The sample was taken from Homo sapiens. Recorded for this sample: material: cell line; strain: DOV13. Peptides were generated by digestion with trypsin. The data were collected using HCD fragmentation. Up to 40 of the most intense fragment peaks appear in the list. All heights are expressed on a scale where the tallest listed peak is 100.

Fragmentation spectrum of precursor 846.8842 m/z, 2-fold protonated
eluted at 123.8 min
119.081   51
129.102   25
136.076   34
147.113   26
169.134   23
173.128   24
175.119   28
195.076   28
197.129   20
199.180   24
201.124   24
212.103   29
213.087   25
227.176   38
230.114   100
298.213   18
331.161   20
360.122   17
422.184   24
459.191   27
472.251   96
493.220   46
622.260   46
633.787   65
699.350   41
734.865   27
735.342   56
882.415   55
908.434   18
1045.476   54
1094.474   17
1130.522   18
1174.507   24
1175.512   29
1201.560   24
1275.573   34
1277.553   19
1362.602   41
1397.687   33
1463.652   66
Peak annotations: 175.119 (y1), 422.184 (y3), 493.220 (y4), 622.260 (y5), 735.342 (y6), 882.415 (y7), 1045.476 (y8), 1174.507 (y9), 1275.573 (y10), 1362.602 (y11), 1463.652 (y12), 230.114 (b2), 331.161 (b3), 212.103 (b2-H2O), 213.087 (b2-NH3), 136.076 (immonium Y), 1175.512 (y9 isotope)
Match: TQTSTEYFLEAC(+57.02)SR
Confidence in the match: high
Mods: carbamidomethylation on C12 | Molecular formula: C71H109N19O27S | Calculated monoisotopic mass: 1691.7461 Da | Mass error: +4.6 ppm | Protein match: Pleckstrin-2 (PLEK2, Q9NYT0) | Taxon: Homo sapiens | Neutral mass: 1691.754 Da | Order not shown by the fragments: T1-Q2, C12-S13